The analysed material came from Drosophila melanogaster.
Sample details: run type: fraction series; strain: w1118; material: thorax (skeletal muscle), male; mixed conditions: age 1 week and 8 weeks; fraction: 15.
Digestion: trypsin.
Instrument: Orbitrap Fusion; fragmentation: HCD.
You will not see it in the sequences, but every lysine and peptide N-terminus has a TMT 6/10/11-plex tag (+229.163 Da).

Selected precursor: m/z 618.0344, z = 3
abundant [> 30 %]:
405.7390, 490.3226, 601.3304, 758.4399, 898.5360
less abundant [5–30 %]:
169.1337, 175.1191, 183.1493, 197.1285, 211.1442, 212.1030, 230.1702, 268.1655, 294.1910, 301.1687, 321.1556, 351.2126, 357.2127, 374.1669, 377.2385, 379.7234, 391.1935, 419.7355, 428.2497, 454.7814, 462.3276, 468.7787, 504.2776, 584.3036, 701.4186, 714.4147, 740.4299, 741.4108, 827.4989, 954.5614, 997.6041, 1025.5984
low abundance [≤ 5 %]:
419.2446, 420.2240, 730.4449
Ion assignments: y1 (175.1191), y3 (391.1935), y4 (504.2776), y5 (601.3304), y5^2 (301.1687), y6 (714.4147), y7 (827.4989), y8 (898.5360), y9 (997.6041), b1 (377.2385), b2 (490.3226), b4 (701.4186), b5 (758.4399), b7 (954.5614), b8 (1025.5984), y3-17 (374.1669), y5-17 (584.3036), y7-17^2 (405.7390), b5-18 (740.4299), b5-17 (741.4108), a2 (462.3276), a5 (730.4449), int(PV-28) (169.1337), int(LP-28) (183.1493), int(PV) (197.1285), int(LP) (211.1442), int(PN) (212.1030), int(PVA) (268.1655), whole tag (230.1702)
Peptide candidates:
* FLPNGPVALLPLTDR, very strong, 99%
Modifications: only the fixed ones; Elemental formula: C84[13C]4H143N20[15N]O22; Monoisotopic mass: 1851.0821 Da; Error: -0.4 ppm; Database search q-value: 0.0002; From protein: Ubiquinone biosynthesis monooxygenase COQ6, mitochondrial (Coq6, Q9VMQ5); Species: Drosophila melanogaster; Neutral mass: 1851.081 Da; Residues the ladder does not order: P3-N4, T13-D14